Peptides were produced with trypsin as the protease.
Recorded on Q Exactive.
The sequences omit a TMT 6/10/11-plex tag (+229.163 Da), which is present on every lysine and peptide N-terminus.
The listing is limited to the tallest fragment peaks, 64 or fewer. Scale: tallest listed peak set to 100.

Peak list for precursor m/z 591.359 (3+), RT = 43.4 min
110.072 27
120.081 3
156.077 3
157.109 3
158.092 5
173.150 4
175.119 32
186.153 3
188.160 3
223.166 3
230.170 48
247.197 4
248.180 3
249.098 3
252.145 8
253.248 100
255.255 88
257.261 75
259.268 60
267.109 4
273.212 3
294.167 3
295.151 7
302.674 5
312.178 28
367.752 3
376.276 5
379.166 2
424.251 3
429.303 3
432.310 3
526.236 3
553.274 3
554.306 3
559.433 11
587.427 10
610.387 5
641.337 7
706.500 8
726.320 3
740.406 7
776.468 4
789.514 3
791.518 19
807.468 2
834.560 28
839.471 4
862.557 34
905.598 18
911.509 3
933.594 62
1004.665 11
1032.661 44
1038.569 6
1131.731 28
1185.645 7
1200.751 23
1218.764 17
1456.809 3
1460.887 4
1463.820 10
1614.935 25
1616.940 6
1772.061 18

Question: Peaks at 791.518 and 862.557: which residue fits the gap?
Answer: For a gap of 71.039, the match is alanine (A), with residue mass 71.037.

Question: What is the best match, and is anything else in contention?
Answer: KFGAAVVSLEHR
Conf.: 99%

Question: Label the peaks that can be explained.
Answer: {"175.12": "y1", "312.18": "y2", "554.31": "y4", "641.34": "y5", "740.41": "y6", "839.47": "y7", "1038.57": "y10", "1185.65": "y11", "587.43": "b1", "367.75": "b2^2+", "791.52": "b3", "862.56": "b4", "933.59": "b5", "1032.66": "b6", "1131.73": "b7", "1218.76": "b8", "1460.89": "b10", "157.11": "y1-18", "158.09": "y1-17", "294.17": "y2-18", "295.15": "y2-17", "1200.75": "b8-18", "559.43": "a1", "706.50": "a2", "834.56": "a4", "905.60": "a5", "1004.67": "a6", "1772.06": "precursor", "249.10": "EH-18 internal", "267.11": "EH internal", "110.07": "imm H", "120.08": "imm F", "230.17": "tag ion"}